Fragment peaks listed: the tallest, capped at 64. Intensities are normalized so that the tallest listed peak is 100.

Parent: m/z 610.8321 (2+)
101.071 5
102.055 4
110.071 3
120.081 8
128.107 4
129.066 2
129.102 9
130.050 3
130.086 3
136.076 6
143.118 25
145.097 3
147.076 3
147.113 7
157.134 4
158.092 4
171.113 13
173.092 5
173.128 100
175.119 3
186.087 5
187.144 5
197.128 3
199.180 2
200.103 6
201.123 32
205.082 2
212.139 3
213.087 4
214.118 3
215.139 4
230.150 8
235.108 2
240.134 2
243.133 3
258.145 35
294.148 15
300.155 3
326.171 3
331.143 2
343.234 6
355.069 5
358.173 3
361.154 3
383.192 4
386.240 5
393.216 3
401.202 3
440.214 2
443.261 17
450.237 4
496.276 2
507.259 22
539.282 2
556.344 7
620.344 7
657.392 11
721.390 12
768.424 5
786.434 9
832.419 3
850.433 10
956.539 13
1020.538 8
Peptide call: SLGLETIGGVM[+15.9949]K
Probability correct: 99%
Mods: oxidation on M11 | Precursor mass error: +1.2 ppm | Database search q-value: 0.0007 | Observed mass: 1219.650 Da | Residues whose order the peaks leave open: S1-L2
Peak annotations:
- y1, 147.113
- y2, 294.148
- y3, 393.216
- y4, 450.237
- y5, 507.259
- y6, 620.344
- y7, 721.390
- y8, 850.433
- y10, 1020.538
- b2, 201.123
- b3, 258.145
- y1-H2O, 129.102
- y1-NH3, 130.086
- y4-CH4SO, 386.240
- y5-CH4SO, 443.261
- y6-CH4SO, 556.344
- y7-CH4SO, 657.392
- y8-CH4SO, 786.434
- y8-H2O, 832.419
- y10-CH4SO, 956.539
- b3-H2O, 240.134
- a2, 173.128
- a3, 230.150
- int. LG-CO, 143.118
- int. LG, 171.113
- int. TI-CO, 187.144
- int. TI-H2O, 197.128
- int. GGV, 214.118
- int. TI, 215.139
- int. LE, 243.133
- int. GLE, 300.155
- int. GGVM[+15.9949], 361.154
- int. GLET, 401.202
- E immonium, 102.055

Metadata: Sample species: Synechococcus elongatus PCC 7942 = FACHB-805. Conditions of this sample: strain: PCC 7942; material: isolated thylakoid membranes; genotype: wild type; medium: BG11; treatment: growth light (40 µmol photons m-2 s-1); time: 14 days. The digest was prepared with trypsin. For these measurements the instrument was Q Exactive.